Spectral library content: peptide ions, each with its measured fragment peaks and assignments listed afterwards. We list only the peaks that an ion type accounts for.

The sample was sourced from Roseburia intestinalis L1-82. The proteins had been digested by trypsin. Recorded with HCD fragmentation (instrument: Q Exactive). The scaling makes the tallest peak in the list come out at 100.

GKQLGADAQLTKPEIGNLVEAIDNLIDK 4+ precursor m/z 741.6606
• 227.102; 19 int. PE
• 229.118; 22 int. VE
• 230.077; 12 int. DN
• 262.139; 29 y2
• 285.155; 9 int. IGN
• 300.155; 10 int. EIG
• 314.183; 13 b3
• 340.187; 10 int. PEI
• 343.161; 28 int. IDN
• 375.223; 23 y3
• 427.266; 17 b4
• 456.245; 13 int. TKPE
• 488.308; 10 y4
• 511.251; 19 int. PEIGN
• 555.324; 10 b6
• 602.350; 25 y5
• 624.336; 11 int. PEIGNL
• 670.352; 15 b7
• 717.377; 54 y6
• 804.442; 12 b16++
• 830.461; 36 y7
• 852.953; 13 b17-NH3++
• 861.462; 73 b17++
• 869.445; 16 b9
• 901.498; 49 y8
• 909.495; 14 b18-NH3++
• 918.004; 33 b18++
• 982.529; 16 b10
• 1012.531; 19 y9-H2O
• 1030.541; 100 y9
• 1083.580; 15 b11
• 1129.611; 19 y10
• 1211.674; 12 b12
Reliability: 99%

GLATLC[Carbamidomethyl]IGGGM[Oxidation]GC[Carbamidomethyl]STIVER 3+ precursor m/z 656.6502
• 143.118; 84 a2
• 171.113; 70 b2
• 173.092; 18 int. AT
• 175.119; 64 y1
• 187.144; 50 int. TL-CO
• 197.128; 35 int. TL-H2O
• 201.123; 31 int. VE-CO
• 215.139; 33 int. TL
• 229.118; 13 int. VE
• 242.150; 28 b3
• 246.127; 59 int. LC[Carbamidomethyl]-CO
• 274.121; 33 int. LC[Carbamidomethyl]
• 304.161; 43 y2
• 319.107; 21 int. GGGM[Oxidation]
• 325.187; 35 b4-H2O
• 331.143; 13 int. C[Carbamidomethyl]IG
• 343.197; 23 b4
• 403.229; 75 y3
• 438.270; 21 b5-H2O
• 516.314; 41 y4
• 598.300; 13 b6-H2O
• 617.361; 44 y5
• 704.393; 100 y6
• 864.424; 26 y7
• 921.445; 85 y8
• 1175.547; 34 y12-CH4SO
• 1239.543; 33 y12
Reliability: 99%

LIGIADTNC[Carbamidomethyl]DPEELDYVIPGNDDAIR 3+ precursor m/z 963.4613
• 199.107; 4 int. PE-CO
• 199.180; 5 a2
• 227.102; 10 int. PE
• 227.175; 4 b2
• 284.197; 7 b3
• 355.234; 4 int. IGIA
• 356.145; 17 int. PEE
• 359.240; 13 y3
• 369.285; 5 a4
• 397.281; 4 b4
• 429.209; 18 y8++
• 474.267; 9 y4
• 584.256; 15 int. PEELD
• 760.357; 10 y7
• 840.385; 4 y8-NH3
• 857.411; 100 y8
• 958.464; 5 b9
• 970.495; 21 y9
• 1069.563; 10 y10
• 1073.495; 20 b10
• 1299.593; 5 b12
• 1428.627; 6 b13
• 1656.738; 8 b15
Reliability: 99%